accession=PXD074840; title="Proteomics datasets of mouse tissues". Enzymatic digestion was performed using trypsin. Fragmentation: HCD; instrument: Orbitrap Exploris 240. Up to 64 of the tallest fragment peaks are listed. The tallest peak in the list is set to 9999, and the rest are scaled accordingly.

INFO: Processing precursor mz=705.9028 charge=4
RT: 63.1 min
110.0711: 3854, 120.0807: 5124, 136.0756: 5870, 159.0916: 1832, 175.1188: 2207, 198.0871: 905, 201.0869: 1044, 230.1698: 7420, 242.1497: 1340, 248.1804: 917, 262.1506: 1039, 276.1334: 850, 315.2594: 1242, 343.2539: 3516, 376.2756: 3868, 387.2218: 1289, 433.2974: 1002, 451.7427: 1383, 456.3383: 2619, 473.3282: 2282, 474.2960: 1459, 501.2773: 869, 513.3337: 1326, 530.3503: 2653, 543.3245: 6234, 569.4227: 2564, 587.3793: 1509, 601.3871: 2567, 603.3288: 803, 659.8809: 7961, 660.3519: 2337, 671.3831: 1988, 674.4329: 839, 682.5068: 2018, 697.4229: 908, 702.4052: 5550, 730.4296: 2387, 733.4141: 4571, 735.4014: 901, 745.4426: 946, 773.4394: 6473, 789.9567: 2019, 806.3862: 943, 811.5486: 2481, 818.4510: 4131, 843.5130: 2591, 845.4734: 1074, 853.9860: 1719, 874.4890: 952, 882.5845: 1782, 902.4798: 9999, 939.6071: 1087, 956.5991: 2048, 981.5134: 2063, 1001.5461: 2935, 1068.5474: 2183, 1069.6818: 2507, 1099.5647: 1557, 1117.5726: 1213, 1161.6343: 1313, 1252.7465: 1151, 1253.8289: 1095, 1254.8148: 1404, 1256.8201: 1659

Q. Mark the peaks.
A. 120.0807: F immonium | 230.1698: intact tag | 376.2756: y1 | 433.2974: y2 | 603.3288: b4 | 659.8809: y8++ | 660.3519: b5 | 733.4141: y9++ | 735.4014: y5 | 745.4426: a6 | 773.4394: b6 | 789.9567: y10++ | 845.4734: y11-NH3++ | 853.9860: y11++ | 902.4798: b7 | 1001.5461: b8

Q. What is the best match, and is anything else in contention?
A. (tmt)-SQASGIEVIQLFPEK(tmt)GNMGK(tmt)
How sure: 99%
Other possibilities: -

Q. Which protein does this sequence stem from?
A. Apoptosis-inducing factor 1, mitochondrial (Aifm1, Q9Z0X1), residues 322 to 341.

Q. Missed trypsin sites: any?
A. Yes: after K15 (1 in all).

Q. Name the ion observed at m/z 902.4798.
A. The peak at m/z 902.4798 belongs to b7, i.e. the first 7 residues (SQASGIE), charge 1+.